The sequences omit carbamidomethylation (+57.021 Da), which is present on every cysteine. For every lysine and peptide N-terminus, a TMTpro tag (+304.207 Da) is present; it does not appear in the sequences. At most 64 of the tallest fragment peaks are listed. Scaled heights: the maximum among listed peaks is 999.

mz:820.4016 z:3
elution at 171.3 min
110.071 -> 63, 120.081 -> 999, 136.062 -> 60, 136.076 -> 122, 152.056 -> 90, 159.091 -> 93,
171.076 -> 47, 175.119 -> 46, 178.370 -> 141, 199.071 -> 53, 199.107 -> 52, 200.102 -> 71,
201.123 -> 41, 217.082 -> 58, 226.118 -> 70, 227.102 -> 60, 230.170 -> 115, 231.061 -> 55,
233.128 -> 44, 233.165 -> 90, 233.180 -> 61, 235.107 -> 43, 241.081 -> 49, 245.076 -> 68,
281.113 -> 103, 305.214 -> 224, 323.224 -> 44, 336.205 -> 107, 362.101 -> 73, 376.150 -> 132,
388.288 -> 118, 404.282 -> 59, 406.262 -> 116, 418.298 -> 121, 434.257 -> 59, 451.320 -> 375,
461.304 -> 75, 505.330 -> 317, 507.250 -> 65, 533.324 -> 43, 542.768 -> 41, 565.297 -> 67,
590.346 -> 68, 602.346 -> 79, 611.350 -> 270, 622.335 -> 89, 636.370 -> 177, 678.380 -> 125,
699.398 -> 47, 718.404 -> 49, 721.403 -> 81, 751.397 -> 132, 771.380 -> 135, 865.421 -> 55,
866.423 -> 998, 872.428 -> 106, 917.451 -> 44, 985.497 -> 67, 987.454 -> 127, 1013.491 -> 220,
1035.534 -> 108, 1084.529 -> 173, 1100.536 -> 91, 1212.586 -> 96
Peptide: TVMDDFAQFLDTCCK
Estimated confidence: 99%
PTMs: only the fixed ones; Neutral mass: 2458.183 Da; Stretches of unproven order: none
Annotated peaks: 120.081 (imm F); 199.071 (int(DT-18)); 200.102 (int(AQ)); 217.082 (int(DT)); 231.061 (int(DD)); 305.214 (intact tag); 362.101 (int(MDD)); 406.262 (b1); 451.320 (y1); 505.330 (b2); 611.350 (y2); 636.370 (b3); 751.397 (b4); 771.380 (y3); 866.423 (b5); 872.428 (y4); 985.497 (a6); 987.454 (y5); 1013.491 (b6); 1084.529 (b7); 1100.536 (y6); 1212.586 (b8)

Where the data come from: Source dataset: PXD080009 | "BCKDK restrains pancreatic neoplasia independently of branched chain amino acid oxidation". Source organism: Mus musculus. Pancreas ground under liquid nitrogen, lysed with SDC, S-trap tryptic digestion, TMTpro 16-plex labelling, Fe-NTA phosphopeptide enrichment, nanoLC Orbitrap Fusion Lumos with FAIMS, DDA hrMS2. Sample details: material: pancreas tissue; extract: phosphopeptide enrichment (Fe-NTA). Peptides were generated by digestion with trypsin. Instrument: Orbitrap Fusion Lumos (fragmentation by HCD).